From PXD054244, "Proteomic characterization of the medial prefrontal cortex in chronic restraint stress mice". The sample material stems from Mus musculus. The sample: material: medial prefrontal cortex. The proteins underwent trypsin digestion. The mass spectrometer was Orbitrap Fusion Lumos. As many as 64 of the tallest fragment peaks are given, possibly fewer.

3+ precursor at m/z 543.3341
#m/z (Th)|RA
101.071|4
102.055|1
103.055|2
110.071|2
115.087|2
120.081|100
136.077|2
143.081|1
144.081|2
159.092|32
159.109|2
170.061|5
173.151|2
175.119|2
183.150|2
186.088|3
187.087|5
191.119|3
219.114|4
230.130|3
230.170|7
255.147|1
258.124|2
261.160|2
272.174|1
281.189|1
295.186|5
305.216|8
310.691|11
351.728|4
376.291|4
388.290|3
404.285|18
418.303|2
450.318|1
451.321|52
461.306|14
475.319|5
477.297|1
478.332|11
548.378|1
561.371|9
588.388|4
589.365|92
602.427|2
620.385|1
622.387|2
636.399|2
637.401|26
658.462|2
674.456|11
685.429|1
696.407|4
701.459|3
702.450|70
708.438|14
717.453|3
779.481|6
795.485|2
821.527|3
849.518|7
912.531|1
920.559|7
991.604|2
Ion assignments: [(451.321, "y1"), (637.401, "y2"), (708.438, "y3"), (779.481, "y4"), (404.285, "b1"), (461.306, "b2"), (589.365, "b3"), (702.450, "b4"), (849.518, "b5"), (920.559, "b6"), (310.691, "y2-NH3^2+"), (685.429, "b4-NH3"), (376.291, "a1"), (561.371, "a3"), (674.456, "a4"), (821.527, "a5"), (115.087, "internal-AA-CO"), (143.081, "internal-AA"), (186.088, "internal-GQ"), (191.119, "internal-FA-CO"), (219.114, "internal-FA"), (230.130, "internal-AW-CO"), (258.124, "internal-AW"), (261.160, "internal-IF"), (101.071, "immonium Q"), (120.081, "immonium F"), (159.092, "immonium W"), (305.216, "intact tag")]
Best hit: (tmtpro)-VGQIFAAWK(tmtpro)
Confidence in the match: weak, 50%
Lower-ranked matches: (tmtpro)-VGQLFAAWK(tmtpro) (weak, 50%)